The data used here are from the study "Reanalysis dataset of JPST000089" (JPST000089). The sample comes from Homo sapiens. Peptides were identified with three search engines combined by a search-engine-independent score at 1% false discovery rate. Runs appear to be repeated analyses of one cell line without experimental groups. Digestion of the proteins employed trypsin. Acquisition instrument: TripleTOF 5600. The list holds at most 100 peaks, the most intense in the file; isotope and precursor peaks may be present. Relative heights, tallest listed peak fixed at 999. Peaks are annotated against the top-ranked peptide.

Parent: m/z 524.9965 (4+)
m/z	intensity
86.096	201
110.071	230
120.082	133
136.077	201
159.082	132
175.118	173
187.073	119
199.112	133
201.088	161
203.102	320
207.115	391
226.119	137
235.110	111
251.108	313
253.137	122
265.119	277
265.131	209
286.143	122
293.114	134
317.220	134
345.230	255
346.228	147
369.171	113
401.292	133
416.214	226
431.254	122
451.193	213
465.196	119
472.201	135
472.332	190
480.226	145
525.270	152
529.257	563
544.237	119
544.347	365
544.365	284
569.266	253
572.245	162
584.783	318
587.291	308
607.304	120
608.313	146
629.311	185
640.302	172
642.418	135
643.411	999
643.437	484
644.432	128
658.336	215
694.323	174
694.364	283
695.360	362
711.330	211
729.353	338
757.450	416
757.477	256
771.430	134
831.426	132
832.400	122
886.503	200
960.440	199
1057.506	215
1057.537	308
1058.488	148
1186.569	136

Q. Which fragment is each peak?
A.
- 86.10: L/I immonium
- 110.07: H immonium
- 120.08: F immonium
- 159.08: a2
- 175.12: y1
- 187.07: b2
- 226.12: int(GPA)
- 286.14: int(LDG)
- 345.23: y3
- 416.21: y7^2+
- 451.19: int(PEHS)
- 472.20: b5
- 529.26: y9^2+
- 569.27: b6
- 584.78: y10-H2O^2+
- 607.30: y5
- 629.31: y11^2+
- 640.30: b7
- 694.36: y6
- 711.33: b8
- 729.35: y13^2+
- 831.43: y7
- 960.44: y8
- 1057.51: y9
- 1186.57: y10

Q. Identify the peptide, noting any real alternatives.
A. DALDGPAAEAEPEHSFDGLR
Estimated probability: 99%